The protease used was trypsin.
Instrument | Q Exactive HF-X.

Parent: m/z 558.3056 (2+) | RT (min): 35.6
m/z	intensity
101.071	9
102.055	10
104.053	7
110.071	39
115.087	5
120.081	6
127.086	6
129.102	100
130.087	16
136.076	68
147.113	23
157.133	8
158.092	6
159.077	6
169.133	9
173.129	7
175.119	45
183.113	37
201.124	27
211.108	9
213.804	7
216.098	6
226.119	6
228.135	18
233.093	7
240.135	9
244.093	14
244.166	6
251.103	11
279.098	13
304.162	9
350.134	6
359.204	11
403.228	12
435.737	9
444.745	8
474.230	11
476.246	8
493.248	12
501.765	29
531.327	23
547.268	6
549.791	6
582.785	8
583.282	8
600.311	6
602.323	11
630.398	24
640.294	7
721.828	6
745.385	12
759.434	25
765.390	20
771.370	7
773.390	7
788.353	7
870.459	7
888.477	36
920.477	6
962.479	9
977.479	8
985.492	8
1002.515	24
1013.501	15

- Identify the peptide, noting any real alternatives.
  INEEVKVER [0.99]

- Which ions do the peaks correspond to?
  102.055 -> imm(E), 158.092 -> y1-NH3, 175.119 -> y1, 211.108 -> b2-NH3, 228.135 -> b2, 304.162 -> y2, 403.228 -> y3, 435.737 -> y7-H2O^2+, 444.745 -> y7^2+, 493.248 -> y8-NH3^2+, 501.765 -> y8^2+, 531.327 -> y4, 549.791 -> prec-NH3^2+, 630.398 -> y5, 759.434 -> y6, 870.459 -> y7-H2O, 888.477 -> y7, 985.492 -> y8-NH3, 1002.515 -> y8

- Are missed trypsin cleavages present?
  1, C-terminal to K6.

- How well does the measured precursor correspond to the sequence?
  With a calculated m/z of 558.3064, the error comes to -1.4 ppm.